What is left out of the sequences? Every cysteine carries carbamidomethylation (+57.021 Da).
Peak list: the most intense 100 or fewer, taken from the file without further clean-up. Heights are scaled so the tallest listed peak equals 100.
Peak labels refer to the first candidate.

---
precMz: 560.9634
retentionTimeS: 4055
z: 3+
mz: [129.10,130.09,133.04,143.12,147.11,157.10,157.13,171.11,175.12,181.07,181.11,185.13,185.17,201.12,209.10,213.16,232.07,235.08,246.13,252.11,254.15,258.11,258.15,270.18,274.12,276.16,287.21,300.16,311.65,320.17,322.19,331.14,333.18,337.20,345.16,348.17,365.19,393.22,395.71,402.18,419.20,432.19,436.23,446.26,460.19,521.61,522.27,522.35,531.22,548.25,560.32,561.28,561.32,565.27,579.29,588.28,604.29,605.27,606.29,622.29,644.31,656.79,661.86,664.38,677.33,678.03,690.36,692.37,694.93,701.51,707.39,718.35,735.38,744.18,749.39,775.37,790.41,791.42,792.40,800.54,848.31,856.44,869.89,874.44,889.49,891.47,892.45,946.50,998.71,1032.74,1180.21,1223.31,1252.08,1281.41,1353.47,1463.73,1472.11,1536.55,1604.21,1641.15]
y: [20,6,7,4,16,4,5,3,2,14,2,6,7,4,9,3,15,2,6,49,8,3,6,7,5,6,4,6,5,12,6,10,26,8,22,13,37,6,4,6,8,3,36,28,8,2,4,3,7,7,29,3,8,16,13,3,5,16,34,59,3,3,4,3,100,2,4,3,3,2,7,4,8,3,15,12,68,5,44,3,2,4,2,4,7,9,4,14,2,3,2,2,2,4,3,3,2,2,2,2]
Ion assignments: y1-H2O (129.10); y1-NH3 (130.09); C(cam) immonium (133.04); internal GL-CO (143.12); y1 (147.11); internal GV (157.10); internal AL-CO (157.13); internal GL (171.11); b1 (181.07); internal AL (185.13); internal VI-CO (185.17); internal VI (213.16); internal AC (232.07); internal CI-CO (246.13); b2 (252.11); internal AEG (258.11); y2-H2O (258.15); internal LGV (270.18); internal CI (274.12); y2 (276.16); internal EGL (300.16); b6²⁺ (311.65); internal CIG (331.14); y3 (333.18); a3 (337.20); internal IAC (345.16); b3 (365.19); y7²⁺ (395.71); internal ACIG (402.18); b4 (436.23); y4 (446.26); internal CIGE (460.19); b5 (565.27); y5-H2O (588.28); b6-H2O (604.29); y5 (606.29); b6 (622.29); y6 (677.33); a7 (707.39); b7 (735.38); y7 (790.41); y7 13C (791.42); b8 (792.40); y8 (889.49); b9 (891.47); y9 (946.50)
Top candidate: (carb)-HALAEGLGVIACIGEK (99%)
PTMs: carbamylation on the N-terminus
Calculated monoisotopic mass: 1679.8665 Da
Explained intensity: 73%
Backbone bonds with an ion: 15 of 15
Protein's organism: Homo sapiens
Measured neutral mass: 1679.868 Da

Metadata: Sample species: Homo sapiens. Fragmentation: HCD.